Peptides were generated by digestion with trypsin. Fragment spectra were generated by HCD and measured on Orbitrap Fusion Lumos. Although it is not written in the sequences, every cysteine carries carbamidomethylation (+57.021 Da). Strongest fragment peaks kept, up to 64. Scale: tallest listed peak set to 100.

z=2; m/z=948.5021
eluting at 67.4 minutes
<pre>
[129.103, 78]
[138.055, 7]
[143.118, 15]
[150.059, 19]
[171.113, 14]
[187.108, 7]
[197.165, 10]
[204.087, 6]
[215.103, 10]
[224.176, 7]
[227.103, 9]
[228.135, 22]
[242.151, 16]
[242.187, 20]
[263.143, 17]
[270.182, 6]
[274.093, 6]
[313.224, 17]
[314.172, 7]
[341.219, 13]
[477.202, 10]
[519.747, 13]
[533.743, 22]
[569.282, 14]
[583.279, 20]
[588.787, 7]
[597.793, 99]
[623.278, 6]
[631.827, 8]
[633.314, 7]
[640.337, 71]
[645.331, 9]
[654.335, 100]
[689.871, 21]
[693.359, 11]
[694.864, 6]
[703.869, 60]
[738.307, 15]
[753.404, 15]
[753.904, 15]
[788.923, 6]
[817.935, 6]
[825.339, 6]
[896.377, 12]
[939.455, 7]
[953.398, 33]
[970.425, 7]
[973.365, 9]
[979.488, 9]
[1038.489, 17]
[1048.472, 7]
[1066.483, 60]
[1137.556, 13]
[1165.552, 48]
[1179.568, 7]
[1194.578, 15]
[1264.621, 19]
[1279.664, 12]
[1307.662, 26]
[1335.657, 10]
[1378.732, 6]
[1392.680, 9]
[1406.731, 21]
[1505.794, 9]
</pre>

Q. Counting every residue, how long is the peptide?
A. The peptide is 19 residues long.

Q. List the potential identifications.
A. KLPETGTHDSAGLVVAGLM
Est. probability: 0.99

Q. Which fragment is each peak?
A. 654.34 [b13++] | 597.79 [b12++] | 703.87 [b14++] | 1307.66 [b13] | 228.14 [internal-VAG] | 1406.73 [b14] | 242.19 [b2] | 150.06 [y1] | 263.14 [y2] | 242.15 [internal-AGL] | 1194.58 [b12] | 753.90 [b15++ 13C] | 753.40 [b15++] | 569.28 [b11++] | 341.22 [internal-AGLV] | 1137.56 [b11] | 1279.66 [a13] | 979.49 [b9] | 1505.79 [b15] | 645.33 [b13-H2O++] | 588.79 [b12-H2O++] | 224.18 [b2-H2O] | 1378.73 [a14] | 623.28 [internal-PETGTH] | 694.86 [b14-H2O++] | 788.92 [b16++] | 270.18 [internal-GLV]

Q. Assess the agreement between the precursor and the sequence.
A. Error in ppm: +3.9 (calculated m/z 948.4984).

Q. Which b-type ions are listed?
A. b2, b9, b11, b12, b13, b14, b15 and b16.